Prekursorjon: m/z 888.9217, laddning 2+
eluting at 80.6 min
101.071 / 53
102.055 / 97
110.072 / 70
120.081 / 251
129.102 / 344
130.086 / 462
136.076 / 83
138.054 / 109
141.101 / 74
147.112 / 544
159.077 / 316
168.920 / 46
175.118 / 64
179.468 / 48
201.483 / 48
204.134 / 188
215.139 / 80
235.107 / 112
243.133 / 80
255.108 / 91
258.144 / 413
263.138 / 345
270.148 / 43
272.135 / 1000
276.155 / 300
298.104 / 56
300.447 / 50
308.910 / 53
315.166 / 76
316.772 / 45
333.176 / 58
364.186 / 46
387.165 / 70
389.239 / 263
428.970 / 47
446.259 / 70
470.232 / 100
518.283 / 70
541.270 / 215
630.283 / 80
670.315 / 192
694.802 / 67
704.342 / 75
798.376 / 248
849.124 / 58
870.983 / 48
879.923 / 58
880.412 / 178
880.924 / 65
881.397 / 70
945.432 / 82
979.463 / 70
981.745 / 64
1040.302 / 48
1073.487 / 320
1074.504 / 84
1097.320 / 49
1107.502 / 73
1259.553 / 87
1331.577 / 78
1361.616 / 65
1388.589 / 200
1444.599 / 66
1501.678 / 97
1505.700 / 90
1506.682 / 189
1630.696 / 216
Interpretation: RDPTAEQFQE(+57.02)ELEK
Reliability: 90%
Other possibilities: none found
Modifications: carbamidomethylation on E10; Calculated monoisotopic mass: 1775.8326 Da; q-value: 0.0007; Protein: Caspase-14 (CASP14, P31944); Protein's organism: Homo sapiens; Order taken from the database: R1-D2, P3-T4
Peaks accounted for:
m/z 101.07: imm. Q
m/z 102.06: imm. E
m/z 120.08: imm. F
m/z 129.10: y1-H2O
m/z 130.09: y1-NH3
m/z 147.11: y1
m/z 215.14: internal-EL-CO
m/z 243.13: internal-EL
m/z 255.11: b2-NH3
m/z 258.14: y2-H2O
m/z 272.14: b2
m/z 276.16: y2
m/z 389.24: y3
m/z 470.23: b4
m/z 518.28: y4
m/z 541.27: b5
m/z 630.28: b10(2+)
m/z 670.32: b6
m/z 694.80: b11(2+)
m/z 704.34: y5
m/z 798.38: b7
m/z 879.92: precursor-H2O(2+)
m/z 880.41: precursor-NH3(2+)
m/z 945.43: b8
m/z 979.46: y7
m/z 1073.49: b9
m/z 1259.55: b10
m/z 1388.59: b11
m/z 1501.68: b12
m/z 1505.70: y12
m/z 1630.70: b13

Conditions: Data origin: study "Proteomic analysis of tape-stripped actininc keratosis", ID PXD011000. The biological material was derived from Homo sapiens. The study evaluates tape stripping of the stratum corneum as a non-invasive way to profile the skin proteome in actinic keratosis. Tape strips from lesional and normal skin of five patients were analysed by label-free LC-MS/MS, each in two technical replicate injections. The digest was prepared with trypsin. MS2 spectra: HCD, acquired on Q Exactive.